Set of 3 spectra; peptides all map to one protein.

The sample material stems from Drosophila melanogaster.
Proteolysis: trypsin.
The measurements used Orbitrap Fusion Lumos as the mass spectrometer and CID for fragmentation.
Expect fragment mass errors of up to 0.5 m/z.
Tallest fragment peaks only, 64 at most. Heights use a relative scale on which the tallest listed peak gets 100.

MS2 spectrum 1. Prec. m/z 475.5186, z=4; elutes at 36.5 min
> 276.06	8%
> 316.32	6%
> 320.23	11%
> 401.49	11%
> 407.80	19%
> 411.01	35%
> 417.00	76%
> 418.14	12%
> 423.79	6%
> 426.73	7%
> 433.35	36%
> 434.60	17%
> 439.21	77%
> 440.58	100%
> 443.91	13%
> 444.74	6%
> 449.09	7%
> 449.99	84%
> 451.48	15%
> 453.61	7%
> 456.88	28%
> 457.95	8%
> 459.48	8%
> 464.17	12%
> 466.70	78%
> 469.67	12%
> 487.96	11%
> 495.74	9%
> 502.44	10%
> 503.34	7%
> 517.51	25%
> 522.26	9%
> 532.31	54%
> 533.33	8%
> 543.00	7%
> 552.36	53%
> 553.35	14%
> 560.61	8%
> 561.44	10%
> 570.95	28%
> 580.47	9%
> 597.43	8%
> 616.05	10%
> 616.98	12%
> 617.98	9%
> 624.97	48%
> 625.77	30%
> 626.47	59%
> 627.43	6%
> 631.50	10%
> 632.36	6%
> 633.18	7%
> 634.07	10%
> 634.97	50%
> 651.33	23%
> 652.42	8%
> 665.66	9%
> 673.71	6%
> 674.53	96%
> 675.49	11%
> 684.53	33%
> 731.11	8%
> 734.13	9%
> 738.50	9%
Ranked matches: {"[TMTpro]-QVVQHHSQVIYTR": "99%"}
Peak identities: 674.53 b(9)^2, 449.99 b(9)^3, 439.21 y(3), 417.00 b(8)^3, 532.31 b(2), 552.36 y(4), 634.97 y(10)^2, 624.97 b(8)^2, 433.35 b(1), 684.53 y(11)^2, 570.95 y(9)^2, 517.51 b(6)^2, 651.33 y(5), 553.35 y(4) 13C, 502.44 y(8)^2, 734.13 y(12)^2, 731.11 b(10)^2, 533.33 b(2) 13C, 652.42 y(5) 13C, 276.06 y(2)

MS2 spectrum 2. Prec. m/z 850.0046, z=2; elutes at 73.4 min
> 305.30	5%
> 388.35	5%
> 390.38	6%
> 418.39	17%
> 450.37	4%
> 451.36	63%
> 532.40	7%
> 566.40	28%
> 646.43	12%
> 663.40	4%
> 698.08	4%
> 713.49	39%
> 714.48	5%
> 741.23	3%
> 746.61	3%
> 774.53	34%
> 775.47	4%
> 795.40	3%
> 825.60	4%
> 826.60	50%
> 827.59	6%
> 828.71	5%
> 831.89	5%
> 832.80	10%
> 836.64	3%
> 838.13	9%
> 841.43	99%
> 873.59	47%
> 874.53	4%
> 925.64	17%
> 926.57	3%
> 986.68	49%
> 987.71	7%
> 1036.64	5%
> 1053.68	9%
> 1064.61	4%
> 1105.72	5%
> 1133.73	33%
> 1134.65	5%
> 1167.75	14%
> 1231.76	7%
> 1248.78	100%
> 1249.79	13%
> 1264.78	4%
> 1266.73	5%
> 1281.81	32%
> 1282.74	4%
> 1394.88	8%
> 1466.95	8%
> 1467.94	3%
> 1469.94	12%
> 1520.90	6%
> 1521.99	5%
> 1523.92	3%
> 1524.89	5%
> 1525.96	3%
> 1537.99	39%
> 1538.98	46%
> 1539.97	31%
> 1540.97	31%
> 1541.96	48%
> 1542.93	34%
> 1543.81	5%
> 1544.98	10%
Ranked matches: {"[TMTpro]-LNNQVLFDK[TMTpro]": "99%"}
Peak identities: 1248.78 b(8), 841.43 p-H2O^2, 451.36 y(1), 826.60 y(4), 986.68 b(6), 873.59 b(5), 713.49 y(3), 774.53 b(4), 1133.73 b(7), 1281.81 y(8), 566.40 y(2), 418.39 b(1), 925.64 y(5), 1167.75 y(7), 1249.79 b(8) 13C, 646.43 b(3), 1053.68 y(6), 532.40 b(2), 1231.76 b(8)-NH3, 987.71 b(6) 13C, 827.59 y(4) 13C, 390.38 a(1), 1036.64 y(6)-NH3, 1134.65 b(7) 13C, 1105.72 a(7), 714.48 y(3) 13C, 874.53 b(5) 13C, 1282.74 y(8) 13C, 1264.78 y(8)-NH3, 775.47 b(4) 13C, 746.61 a(4), 926.57 y(5) 13C

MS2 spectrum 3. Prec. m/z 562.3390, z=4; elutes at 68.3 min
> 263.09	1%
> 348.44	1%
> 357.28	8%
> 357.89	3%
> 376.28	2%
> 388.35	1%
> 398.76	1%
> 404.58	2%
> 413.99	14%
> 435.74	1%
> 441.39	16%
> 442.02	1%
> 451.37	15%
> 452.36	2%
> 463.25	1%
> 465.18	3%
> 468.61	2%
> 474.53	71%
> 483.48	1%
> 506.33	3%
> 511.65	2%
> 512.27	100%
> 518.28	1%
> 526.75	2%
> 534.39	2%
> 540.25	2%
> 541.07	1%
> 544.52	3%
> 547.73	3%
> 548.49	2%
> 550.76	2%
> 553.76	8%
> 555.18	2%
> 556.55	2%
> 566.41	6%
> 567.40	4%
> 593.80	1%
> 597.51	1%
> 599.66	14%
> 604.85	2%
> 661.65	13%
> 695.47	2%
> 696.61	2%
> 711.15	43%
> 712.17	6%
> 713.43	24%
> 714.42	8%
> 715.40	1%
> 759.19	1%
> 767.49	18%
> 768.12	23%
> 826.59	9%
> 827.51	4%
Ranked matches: {"[TMTpro]-DK[TMTpro]LNNQVLFDK[TMTpro]": "99%"}
Peak identities: 474.53 b(3)-H2O^2 or b(7)^3, 711.15 b(7)^2, 713.43 y(3), 767.49 b(8)^2, 451.37 y(1), 413.99 y(4)^2, 661.65 b(6)^2, 826.59 y(4), 357.28 y(3)^2, 714.42 y(3) 13C, 566.41 y(2), 827.51 y(4) 13C, 452.36 y(1) 13C, 695.47 y(3)-H2O

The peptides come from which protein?
Small ribosomal subunit protein eS25 (RpS25, P48588).

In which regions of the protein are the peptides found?
DKLNNQVLFDK (41-51), LNNQVLFDK (43-51), QVVQHHSQVIYTR (98-110).

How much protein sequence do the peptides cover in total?
The covered part amounts to 24 of 117 residues (21%).